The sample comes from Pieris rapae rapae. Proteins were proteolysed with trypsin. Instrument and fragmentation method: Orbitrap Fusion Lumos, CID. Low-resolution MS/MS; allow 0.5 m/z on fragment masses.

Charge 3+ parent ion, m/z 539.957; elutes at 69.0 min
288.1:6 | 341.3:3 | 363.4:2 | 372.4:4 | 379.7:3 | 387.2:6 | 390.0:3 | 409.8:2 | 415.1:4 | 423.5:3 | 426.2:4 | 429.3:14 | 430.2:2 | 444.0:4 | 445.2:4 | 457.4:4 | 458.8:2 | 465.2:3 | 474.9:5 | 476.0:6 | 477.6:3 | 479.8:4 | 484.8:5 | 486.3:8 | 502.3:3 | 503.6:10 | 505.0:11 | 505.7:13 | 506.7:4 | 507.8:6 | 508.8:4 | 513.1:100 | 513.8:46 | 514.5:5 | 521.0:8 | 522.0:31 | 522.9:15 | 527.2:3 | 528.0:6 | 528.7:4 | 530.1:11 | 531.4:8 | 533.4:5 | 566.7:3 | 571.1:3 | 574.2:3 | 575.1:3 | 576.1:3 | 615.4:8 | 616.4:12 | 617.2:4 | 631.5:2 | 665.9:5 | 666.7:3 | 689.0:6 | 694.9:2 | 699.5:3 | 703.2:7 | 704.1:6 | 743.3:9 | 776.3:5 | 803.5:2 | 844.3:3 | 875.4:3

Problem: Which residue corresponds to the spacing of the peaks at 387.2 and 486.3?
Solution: The step is 99.1; valine (V) has residue mass 99.1 and matches it.

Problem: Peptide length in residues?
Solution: Number of residues: 14.

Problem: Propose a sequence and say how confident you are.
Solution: FIQNADSVQEVVLR - confident, 99%

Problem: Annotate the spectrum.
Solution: y2 (288.1) | y3 (387.2) | y4 (486.3) | y6 (743.3) | y8++ (465.2) | b5 (574.2) | b7 (776.3) | b8 (875.4) | b11++ (616.4) | y9-H2O++ (513.8) | b8-H2O++ (429.3)

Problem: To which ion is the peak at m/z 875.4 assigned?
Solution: For m/z 875.4, the assignment is b8: the first 8 residues (FIQNADSV), charge 1+.